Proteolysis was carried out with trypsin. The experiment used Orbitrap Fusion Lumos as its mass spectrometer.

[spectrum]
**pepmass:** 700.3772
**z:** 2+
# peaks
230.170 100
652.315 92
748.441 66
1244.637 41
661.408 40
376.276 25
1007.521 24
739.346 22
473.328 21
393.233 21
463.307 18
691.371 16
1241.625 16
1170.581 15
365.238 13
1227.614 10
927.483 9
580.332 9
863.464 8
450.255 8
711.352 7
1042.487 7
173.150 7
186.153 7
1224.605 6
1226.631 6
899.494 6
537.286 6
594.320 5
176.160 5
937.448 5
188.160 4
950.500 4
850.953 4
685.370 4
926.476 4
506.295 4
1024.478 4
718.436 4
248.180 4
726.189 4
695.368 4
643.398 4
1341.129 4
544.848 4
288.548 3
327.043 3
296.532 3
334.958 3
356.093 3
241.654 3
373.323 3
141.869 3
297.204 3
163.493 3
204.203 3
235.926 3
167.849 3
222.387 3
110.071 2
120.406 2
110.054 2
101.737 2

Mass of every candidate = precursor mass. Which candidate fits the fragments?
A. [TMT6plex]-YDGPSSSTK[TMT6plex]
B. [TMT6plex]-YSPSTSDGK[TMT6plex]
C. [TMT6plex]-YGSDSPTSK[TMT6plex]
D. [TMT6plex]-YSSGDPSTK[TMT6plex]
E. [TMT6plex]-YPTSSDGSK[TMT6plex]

Answer: C
Matched b and y fragment ions: 4 for A, 4 for B, 14 for C, 6 for D and 6 for E.

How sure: 99%
Peak labels:
376.276,y1+
463.307,y2+
661.408,y4+
748.441,y5+
863.464,y6+
950.500,y7+
1007.521,y8+
393.233,b1+
450.255,b2+
537.286,b3+
652.315,b4+
739.346,b5+
937.448,b7+
1024.478,b8+
643.398,y4-H2O+
365.238,a1+
711.352,a5+
691.371,precursor-H2O++
230.170,whole tag